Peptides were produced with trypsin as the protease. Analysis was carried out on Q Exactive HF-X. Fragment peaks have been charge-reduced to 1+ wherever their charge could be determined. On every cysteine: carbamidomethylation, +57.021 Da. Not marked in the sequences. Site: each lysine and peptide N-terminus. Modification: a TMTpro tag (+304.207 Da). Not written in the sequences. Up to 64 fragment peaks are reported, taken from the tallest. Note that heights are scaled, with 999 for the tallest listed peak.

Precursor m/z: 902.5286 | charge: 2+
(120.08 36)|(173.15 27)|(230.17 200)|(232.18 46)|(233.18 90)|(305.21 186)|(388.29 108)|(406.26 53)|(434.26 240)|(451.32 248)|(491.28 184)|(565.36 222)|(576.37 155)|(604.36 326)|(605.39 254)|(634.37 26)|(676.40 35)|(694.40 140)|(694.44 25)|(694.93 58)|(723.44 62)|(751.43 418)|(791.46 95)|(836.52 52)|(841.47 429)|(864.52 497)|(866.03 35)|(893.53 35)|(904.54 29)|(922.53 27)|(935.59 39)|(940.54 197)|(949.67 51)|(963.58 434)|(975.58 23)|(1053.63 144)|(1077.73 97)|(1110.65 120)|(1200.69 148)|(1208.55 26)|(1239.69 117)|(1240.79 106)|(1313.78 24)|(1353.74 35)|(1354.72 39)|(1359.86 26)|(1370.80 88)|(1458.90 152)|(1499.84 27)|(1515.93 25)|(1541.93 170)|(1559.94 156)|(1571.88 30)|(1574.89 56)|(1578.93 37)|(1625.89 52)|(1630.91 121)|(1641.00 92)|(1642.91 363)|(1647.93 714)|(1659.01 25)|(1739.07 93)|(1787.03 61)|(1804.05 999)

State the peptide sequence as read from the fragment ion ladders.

Precursor record: m/z 902.5286 | charge 2+ | neutral mass 1803.043 Da.

From the C-terminus, the y series, with water plus one proton (19.018) as its origin:
y1 451.32: +432.30 = K(+304.21)
y2 565.36: +114.04 = N
y3 694.40: +129.04 = E
y4 841.47: +147.07 = F
y5 940.54: +99.07 = V
y6 1053.63: +113.09 = L/I
y7 1200.69: +147.06 = F
y8 1313.78: +113.09 = L/I
y9 1370.80: +57.02 = G
Last y ion to whole peptide (MH+): 433.25 = E with the terminal +304.21

b series from the N-terminal end, starting value H+ (1.007):
b1 434.26: +433.25 = E with the terminal +304.21
b2 491.28: +57.02 = G
b3 604.36: +113.08 = L/I
b4 751.43: +147.07 = F
b5 864.52: +113.09 = L/I
b6 963.58: +99.06 = V
b7 1110.65: +147.07 = F
b8 1239.69: +129.04 = E
b9 1353.74: +114.05 = N
Subtract the last b ion from the whole peptide (MH+, less water): 432.30 = K(+304.21)

EGIFLVFENK is the matched peptide, and its calculated mass is 1803.043 Da. The steps do not tell L from I, so the letters chosen there are not shown by the ladders.

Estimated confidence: 99%
Marked peaks: 120.08 imm F | 305.21 tag ion | 406.26 a1 | 434.26 b1 | 451.32 y1 | 491.28 b2 | 565.36 y2 | 576.37 a3 | 604.36 b3 | 676.40 y3-H2O | 694.40 y3 | 723.44 a4 | 751.43 b4 | 836.52 a5 | 841.47 y4 | 864.52 b5 | 893.53 parent-H2O(2+) | 922.53 y5-H2O | 935.59 a6 | 940.54 y5 | 963.58 b6 | 1053.63 y6 | 1110.65 b7 | 1200.69 y7 | 1239.69 b8 | 1313.78 y8 | 1353.74 b9 | 1370.80 y9 | 1804.05 parent